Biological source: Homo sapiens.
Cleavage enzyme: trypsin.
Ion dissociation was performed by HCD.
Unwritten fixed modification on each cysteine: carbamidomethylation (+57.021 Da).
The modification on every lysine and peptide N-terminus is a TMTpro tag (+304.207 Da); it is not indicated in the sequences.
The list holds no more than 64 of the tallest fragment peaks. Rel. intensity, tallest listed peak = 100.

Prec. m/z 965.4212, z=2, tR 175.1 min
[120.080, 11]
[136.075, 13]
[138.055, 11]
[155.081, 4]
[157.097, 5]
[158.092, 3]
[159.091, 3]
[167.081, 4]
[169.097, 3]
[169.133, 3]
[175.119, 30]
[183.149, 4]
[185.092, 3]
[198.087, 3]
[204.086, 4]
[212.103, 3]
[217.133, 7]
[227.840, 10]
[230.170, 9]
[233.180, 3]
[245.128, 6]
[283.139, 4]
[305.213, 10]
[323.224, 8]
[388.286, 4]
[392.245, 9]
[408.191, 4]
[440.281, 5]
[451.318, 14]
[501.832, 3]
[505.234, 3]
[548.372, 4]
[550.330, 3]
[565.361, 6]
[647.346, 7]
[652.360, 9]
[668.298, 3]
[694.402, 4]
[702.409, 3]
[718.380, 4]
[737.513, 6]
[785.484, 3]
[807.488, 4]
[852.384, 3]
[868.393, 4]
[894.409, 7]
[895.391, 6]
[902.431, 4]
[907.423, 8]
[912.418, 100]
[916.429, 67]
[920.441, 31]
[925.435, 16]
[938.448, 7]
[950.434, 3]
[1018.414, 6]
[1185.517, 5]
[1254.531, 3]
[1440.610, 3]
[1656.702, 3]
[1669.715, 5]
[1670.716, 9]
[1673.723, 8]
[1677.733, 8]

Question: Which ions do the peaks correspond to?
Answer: [(175.119, "y1+"), (505.234, "y4+"), (668.298, "y5+"), (408.191, "y6++"), (912.418, "y7+"), (1185.517, "y10+"), (392.245, "b1+"), (1018.414, "b6+"), (158.092, "y1-NH3+"), (894.409, "y7-H2O+"), (895.391, "y7-NH3+"), (1254.531, "y11-H3PO4+"), (1440.610, "y12-H3PO4+"), (647.346, "b3-H3PO4+"), (718.380, "b4-H3PO4+"), (920.441, "b6-H3PO4+"), (550.330, "a2+"), (916.429, "prec-H3PO4++"), (217.133, "internal PF-CO"), (245.128, "internal PF"), (120.080, "imm F"), (136.075, "imm Y"), (159.091, "imm W"), (305.213, "tag ion")]

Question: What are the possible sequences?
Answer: SWS(ph)ASDPFYTNDR 0.98

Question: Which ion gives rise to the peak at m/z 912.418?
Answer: m/z 912.418: y7+, the last 7 residues (PFYTNDR), charge 1+.

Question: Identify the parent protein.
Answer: Phospholipid-transporting ATPase IF (ATP11B, Q9Y2G3), residues 1152 to 1164.

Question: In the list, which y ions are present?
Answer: y1, y4, y5, y6, y7 and y10.

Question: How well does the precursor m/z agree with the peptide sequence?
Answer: Since the calculated m/z is 965.4206, the error works out to +0.6 ppm.